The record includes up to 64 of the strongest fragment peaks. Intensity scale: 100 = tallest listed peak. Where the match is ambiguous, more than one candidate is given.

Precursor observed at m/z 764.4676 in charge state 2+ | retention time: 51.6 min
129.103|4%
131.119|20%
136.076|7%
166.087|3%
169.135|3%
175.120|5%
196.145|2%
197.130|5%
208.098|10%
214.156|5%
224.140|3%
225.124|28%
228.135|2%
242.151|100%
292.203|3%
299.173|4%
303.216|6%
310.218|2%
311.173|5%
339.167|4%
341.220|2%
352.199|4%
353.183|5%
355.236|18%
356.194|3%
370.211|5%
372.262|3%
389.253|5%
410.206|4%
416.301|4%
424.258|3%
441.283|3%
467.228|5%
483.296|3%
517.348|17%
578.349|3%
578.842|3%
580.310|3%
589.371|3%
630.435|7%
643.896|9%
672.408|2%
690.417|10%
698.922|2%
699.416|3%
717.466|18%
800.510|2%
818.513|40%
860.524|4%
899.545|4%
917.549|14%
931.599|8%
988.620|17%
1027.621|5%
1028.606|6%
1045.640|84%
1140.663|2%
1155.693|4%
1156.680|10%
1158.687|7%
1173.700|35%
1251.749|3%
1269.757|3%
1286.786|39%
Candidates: no reliable match
Measured neutral mass: 1526.921 Da

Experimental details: Biological source: Homo sapiens. Digestion: trypsin. Frag. method: HCD.